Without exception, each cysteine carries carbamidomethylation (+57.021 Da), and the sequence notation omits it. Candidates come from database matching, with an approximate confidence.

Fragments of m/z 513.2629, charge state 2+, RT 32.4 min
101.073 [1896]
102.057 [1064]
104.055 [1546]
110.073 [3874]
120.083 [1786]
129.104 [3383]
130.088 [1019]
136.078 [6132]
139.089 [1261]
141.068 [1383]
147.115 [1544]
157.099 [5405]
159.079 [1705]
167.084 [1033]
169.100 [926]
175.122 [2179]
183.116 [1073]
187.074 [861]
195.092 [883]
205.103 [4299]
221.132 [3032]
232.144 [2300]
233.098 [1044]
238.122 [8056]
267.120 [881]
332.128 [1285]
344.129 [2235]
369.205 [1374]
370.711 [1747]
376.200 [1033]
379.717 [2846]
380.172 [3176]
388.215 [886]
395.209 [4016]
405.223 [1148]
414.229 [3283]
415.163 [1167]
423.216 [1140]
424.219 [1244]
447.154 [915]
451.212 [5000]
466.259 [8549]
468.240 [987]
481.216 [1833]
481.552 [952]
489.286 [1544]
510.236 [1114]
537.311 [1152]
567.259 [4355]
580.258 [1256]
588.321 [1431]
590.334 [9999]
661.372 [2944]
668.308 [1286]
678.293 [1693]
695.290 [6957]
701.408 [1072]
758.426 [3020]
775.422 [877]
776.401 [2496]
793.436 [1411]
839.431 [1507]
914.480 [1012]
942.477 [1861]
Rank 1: TMQQLNYK
Match confidence: 98%
Alternatives: -
PTMs: none | Theoretical neutral mass: 1024.5012 Da | Precursor mass error: +9.8 ppm | Share of listed intensity explained: 15% | Cleavages seen: 4 of 7
Ions assigned: Imm-M = 104.055; y1-NH3 = 130.088; Imm-Y = 136.078; y1 = 147.115; a2 = 205.103; b2 = 233.098; b3-NH3 = 344.129; y3 = 424.219; y4 = 537.311; y6-NH3 = 776.401

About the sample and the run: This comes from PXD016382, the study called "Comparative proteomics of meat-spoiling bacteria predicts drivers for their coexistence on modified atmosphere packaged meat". Peptides were produced with trypsin as the protease. Setup: Q Exactive HF-X, HCD.